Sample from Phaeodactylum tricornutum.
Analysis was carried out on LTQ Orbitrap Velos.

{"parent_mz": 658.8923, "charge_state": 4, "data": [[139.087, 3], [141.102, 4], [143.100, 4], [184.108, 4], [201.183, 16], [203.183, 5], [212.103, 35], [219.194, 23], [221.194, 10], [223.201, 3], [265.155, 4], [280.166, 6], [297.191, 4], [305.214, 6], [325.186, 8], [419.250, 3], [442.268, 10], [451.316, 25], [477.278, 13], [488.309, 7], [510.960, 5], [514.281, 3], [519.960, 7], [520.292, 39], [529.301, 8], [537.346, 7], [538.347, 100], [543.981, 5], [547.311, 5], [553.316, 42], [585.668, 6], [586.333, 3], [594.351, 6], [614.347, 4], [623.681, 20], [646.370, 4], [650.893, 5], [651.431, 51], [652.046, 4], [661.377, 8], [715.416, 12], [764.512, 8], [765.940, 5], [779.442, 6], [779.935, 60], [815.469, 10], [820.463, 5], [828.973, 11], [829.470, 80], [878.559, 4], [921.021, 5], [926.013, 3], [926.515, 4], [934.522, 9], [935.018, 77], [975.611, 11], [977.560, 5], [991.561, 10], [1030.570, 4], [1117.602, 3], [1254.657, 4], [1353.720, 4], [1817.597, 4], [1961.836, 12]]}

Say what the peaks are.
- internal-PN-CO, 184.11
- internal-PN, 212.10
- b2^2+, 265.16
- tag ion, 305.21
- internal-PNI, 325.19
- b1, 442.27
- y1, 451.32
- b7^3+, 477.28
- y6^2+, 488.31
- b8^3+, 520.29
- b2, 529.30
- y2, 538.35
- b9^3+, 553.32
- b10^3+, 585.67
- b5^2+, 594.35
- b11^3+, 623.68
- b6^2+, 650.89
- y3, 651.43
- b12^3+, 661.38
- b7^2+, 715.42
- y4, 764.51
- b8^2+, 779.94
- b9-H2O^2+, 820.46
- b9^2+, 829.47
- y5, 878.56
- b11-H2O^2+, 926.01
- b11-H2O^2+ iso1, 926.52
- b11^2+, 935.02
- y6, 975.61
- b12^2+, 991.56
- internal-PEK(itraq8)LEE, 1030.57

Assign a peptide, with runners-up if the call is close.
(itraq8)-HSPEK(itraq8)LEEVPNILSK(itraq8)
ID confidence: 0.99
Other possibilities: none in contention

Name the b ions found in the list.
b1, b2, b5, b6, b7, b8, b9, b10, b11 and b12.

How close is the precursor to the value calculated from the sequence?
That is an error of +1.4 ppm, since the calculated m/z is 658.8914.

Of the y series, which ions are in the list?
y1, y2, y3, y4, y5 and y6.